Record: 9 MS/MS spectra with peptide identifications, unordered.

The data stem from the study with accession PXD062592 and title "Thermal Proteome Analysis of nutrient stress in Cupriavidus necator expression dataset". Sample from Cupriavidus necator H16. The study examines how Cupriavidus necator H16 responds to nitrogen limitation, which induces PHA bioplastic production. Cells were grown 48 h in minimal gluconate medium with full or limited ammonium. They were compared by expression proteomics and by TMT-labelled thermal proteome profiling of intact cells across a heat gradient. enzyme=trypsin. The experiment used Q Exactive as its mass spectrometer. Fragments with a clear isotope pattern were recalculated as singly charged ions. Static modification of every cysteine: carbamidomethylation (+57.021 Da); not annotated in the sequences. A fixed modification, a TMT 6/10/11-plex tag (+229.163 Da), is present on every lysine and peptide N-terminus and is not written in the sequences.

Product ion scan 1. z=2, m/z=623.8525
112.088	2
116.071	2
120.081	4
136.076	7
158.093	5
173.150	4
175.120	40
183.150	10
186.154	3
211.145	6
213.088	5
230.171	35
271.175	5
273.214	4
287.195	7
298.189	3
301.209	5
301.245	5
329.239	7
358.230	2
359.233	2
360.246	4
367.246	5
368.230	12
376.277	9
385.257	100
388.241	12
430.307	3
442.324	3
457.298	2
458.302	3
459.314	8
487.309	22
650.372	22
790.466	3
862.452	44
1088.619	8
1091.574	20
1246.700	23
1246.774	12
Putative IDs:
1. GTVYPDPIR | 99%
PTMs: only the fixed ones
Chemical formula: C54[13C]4H92N13[15N]O16
Precursor error: -1.3 ppm
Annotated peaks: 112.088 is Imm-R-NH3, 136.076 is Imm-Y, 158.093 is y1-NH3, 175.120 is y1, 183.150 is int PI-CO, 211.145 is int PI, 213.088 is int PD, 230.171 is intact tag, 271.175 is y2-NH3, 287.195 is b1, 360.246 is a2, 367.246 is y3-H2O, 368.230 is y3-NH3, 385.257 is y3, 388.241 is b2, 459.314 is a3, 487.309 is b3, 650.372 is b4, 862.452 is b6, 1246.700 is precursor

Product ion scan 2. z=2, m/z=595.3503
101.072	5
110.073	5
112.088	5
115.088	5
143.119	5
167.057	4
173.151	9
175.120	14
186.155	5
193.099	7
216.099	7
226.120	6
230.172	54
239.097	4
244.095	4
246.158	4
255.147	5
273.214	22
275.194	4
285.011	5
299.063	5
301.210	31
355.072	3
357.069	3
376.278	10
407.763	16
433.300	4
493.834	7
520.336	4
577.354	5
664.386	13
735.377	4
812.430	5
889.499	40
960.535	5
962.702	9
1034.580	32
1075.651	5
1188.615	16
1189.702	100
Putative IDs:
1. APQSGSGK | 99%
PTMs: only the fixed ones
Chemical formula: C45[13C]8H90N12[15N]2O16
Precursor error: -0.7 ppm
Annotated peaks: 101.072 is Imm-Q, 230.172 is intact tag, 273.214 is a1, 301.210 is b1, 376.278 is y1, 433.300 is y2, 520.336 is y3, 577.354 is y4, 664.386 is y5, 889.499 is y7, 1189.702 is precursor

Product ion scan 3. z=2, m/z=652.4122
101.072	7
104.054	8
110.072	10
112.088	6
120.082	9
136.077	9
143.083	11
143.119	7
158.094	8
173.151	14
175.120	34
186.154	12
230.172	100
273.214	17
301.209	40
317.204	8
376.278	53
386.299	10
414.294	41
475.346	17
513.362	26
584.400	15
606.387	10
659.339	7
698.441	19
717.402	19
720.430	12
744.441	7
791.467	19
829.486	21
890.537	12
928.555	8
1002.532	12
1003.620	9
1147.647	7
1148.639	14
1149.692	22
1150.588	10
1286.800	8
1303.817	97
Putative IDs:
1. ALVANMVK | 99%
PTMs: only the fixed ones
Chemical formula: C53[13C]8H108N12[15N]2O14S
Precursor error: -0.1 ppm
Annotated peaks: 104.054 is Imm-M, 230.172 is intact tag, 273.214 is a1, 301.209 is b1, 376.278 is y1, 386.299 is a2, 414.294 is b2, 475.346 is y2, 513.362 is b3, 584.400 is b4, 606.387 is y3, 698.441 is b5, 720.430 is y4, 791.467 is y5, 829.486 is b6, 890.537 is y6, 928.555 is b7, 1003.620 is y7, 1303.817 is precursor

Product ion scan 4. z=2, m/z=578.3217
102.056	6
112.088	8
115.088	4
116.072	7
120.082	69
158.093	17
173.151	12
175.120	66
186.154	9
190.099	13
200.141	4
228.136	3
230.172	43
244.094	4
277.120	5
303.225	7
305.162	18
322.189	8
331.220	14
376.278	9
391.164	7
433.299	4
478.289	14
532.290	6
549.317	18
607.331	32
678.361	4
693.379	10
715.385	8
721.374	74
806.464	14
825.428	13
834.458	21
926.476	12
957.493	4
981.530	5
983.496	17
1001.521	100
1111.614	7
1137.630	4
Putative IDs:
1. TFENIFR | 98%
PTMs: only the fixed ones
Chemical formula: C51[13C]4H83N12[15N]O14
Precursor error: +0.1 ppm
Annotated peaks: 102.056 is Imm-E, 112.088 is Imm-R-NH3, 120.082 is Imm-F, 158.093 is y1-NH3, 175.120 is y1, 200.141 is int NI-CO, 228.136 is int NI, 230.172 is intact tag, 244.094 is int EN, 277.120 is int FE, 303.225 is a1, 305.162 is y2-NH3, 322.189 is y2, 331.220 is b1, 391.164 is int FEN, 478.289 is b2, 532.290 is y4-NH3, 549.317 is y4, 607.331 is b3, 678.361 is y5, 693.379 is a4, 721.374 is b4, 806.464 is a5, 825.428 is y6, 834.458 is b5, 981.530 is b6

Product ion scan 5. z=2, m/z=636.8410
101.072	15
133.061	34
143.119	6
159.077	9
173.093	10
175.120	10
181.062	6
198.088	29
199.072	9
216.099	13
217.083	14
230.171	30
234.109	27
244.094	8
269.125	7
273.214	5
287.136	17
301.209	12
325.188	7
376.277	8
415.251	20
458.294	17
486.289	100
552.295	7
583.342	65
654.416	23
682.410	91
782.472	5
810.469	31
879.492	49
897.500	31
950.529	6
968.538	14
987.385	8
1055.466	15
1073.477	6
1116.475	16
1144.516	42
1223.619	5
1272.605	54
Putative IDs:
1. ANAPVQSAATN | 99%
PTMs: only the fixed ones
Chemical formula: C50[13C]4H90N15[15N]O19
Precursor error: +0.1 ppm
Annotated peaks: 101.072 is Imm-Q, 133.061 is y1, 159.077 is int SA, 173.093 is int AT, 216.099 is y2-H2O, 217.083 is y2-NH3, 230.171 is intact tag, 234.109 is y2, 273.214 is a1, 287.136 is y3-H2O, 301.209 is b1, 325.188 is int PVQ, 415.251 is b2, 458.294 is a3, 486.289 is b3, 583.342 is b4, 654.416 is a5, 682.410 is b5, 782.472 is a6, 810.469 is b6, 879.492 is b7-H2O, 897.500 is b7, 950.529 is b8-H2O, 968.538 is b8

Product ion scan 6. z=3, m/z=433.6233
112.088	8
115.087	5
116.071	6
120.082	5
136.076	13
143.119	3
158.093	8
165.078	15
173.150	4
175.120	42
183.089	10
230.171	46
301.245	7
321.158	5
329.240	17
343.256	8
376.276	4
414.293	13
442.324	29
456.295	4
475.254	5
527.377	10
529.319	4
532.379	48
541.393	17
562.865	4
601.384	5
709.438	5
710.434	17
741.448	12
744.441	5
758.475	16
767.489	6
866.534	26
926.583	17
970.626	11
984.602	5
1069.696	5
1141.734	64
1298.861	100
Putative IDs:
1. VLVPEKR | 98%
PTMs: only the fixed ones
Chemical formula: C54[13C]8H109N13[15N]2O14
Precursor error: -0.5 ppm
Annotated peaks: 112.088 is Imm-R-NH3, 158.093 is y1-NH3, 175.120 is y1, 230.171 is intact tag, 301.245 is a1, 329.240 is b1, 442.324 is b2, 532.379 is y2, 541.393 is b3, 741.448 is y4-NH3, 758.475 is y4, 767.489 is b5, 970.626 is y6, 1298.861 is precursor

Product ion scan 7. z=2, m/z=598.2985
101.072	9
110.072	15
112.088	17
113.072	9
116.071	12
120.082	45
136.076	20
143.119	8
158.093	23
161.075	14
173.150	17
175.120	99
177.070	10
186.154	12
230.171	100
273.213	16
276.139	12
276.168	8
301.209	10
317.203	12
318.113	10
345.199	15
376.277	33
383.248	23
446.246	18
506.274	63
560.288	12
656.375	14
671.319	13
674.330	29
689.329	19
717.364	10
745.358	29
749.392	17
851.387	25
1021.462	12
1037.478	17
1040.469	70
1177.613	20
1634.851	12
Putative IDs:
1. DSAGNAFER | 99%
PTMs: only the fixed ones
Chemical formula: C47[13C]4H79N14[15N]O18
Precursor error: -0.6 ppm
Annotated peaks: 112.088 is Imm-R-NH3, 120.082 is Imm-F, 158.093 is y1-NH3, 175.120 is y1, 230.171 is intact tag, 317.203 is a1, 345.199 is b1, 560.288 is b4, 674.330 is b5, 745.358 is b6, 851.387 is y8, 1021.462 is b8

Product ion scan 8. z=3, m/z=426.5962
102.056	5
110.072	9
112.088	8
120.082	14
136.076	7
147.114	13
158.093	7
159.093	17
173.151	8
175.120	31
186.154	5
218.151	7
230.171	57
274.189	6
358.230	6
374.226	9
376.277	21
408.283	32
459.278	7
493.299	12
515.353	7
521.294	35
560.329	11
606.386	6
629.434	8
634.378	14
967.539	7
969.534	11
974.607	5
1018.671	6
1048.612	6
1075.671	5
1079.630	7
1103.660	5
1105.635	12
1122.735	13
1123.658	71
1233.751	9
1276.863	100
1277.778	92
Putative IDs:
1. GATTWKR | 90%
PTMs: only the fixed ones
Chemical formula: C52[13C]8H98N14[15N]2O14
Precursor error: +0.8 ppm
Annotated peaks: 112.088 is Imm-R-NH3, 158.093 is y1-NH3, 159.093 is Imm-W, 175.120 is y1, 230.171 is intact tag, 358.230 is b2, 459.278 is b3, 515.353 is y2-NH3, 560.329 is b4, 1075.671 is a6, 1103.660 is b6, 1277.778 is precursor

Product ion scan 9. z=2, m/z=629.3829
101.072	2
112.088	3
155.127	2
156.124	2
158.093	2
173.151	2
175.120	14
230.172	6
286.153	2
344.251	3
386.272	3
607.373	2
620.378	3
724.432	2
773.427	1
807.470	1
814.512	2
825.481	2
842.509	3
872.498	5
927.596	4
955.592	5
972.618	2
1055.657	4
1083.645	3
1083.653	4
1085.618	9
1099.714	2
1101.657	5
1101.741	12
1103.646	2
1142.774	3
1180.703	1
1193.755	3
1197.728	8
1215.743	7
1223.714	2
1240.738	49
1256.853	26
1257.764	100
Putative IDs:
1. RVQQTLQR | 90%
PTMs: only the fixed ones
Chemical formula: C50[13C]4H97N18[15N]O15
Precursor error: -0.3 ppm
Annotated peaks: 101.072 is Imm-Q, 112.088 is Imm-R-NH3, 158.093 is y1-NH3, 175.120 is y1, 230.172 is intact tag, 286.153 is y2-NH3, 386.272 is b1, 620.378 is precursor-H2O^2+, 724.432 is b4-NH3, 773.427 is y6, 814.512 is a5, 825.481 is b5-NH3, 842.509 is b5, 872.498 is y7, 927.596 is a6, 955.592 is b6, 1055.657 is a7, 1083.645 is b7, 1257.764 is precursor